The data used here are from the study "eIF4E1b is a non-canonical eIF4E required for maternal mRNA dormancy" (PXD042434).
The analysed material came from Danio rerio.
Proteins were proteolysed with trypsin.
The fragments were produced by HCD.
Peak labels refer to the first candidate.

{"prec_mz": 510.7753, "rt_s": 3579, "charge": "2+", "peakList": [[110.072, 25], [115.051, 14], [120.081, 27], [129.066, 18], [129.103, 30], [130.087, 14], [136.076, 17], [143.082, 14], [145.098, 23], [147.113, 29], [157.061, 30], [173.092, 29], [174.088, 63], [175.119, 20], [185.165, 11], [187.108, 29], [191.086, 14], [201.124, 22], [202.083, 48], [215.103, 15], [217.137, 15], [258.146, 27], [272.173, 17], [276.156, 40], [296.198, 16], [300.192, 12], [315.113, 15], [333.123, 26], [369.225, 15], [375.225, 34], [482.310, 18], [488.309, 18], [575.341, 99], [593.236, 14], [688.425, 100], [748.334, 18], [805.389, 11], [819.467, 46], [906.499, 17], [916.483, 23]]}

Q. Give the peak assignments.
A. 129.103 = y1-H2O, 130.087 = y1-NH3, 147.113 = y1, 174.088 = a2, 201.124 = internal-IS, 202.083 = b2, 258.146 = y2-H2O, 276.156 = y2, 300.192 = internal-SLV, 315.113 = b3-H2O, 333.123 = b3, 375.225 = y3, 488.309 = y4, 575.341 = y5, 688.425 = y6, 819.467 = y7, 906.499 = y8

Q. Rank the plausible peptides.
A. NSMISLVEK - 0.99

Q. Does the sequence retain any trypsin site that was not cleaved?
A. There are none.

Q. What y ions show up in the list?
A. y1, y2, y3, y4, y5, y6, y7 and y8.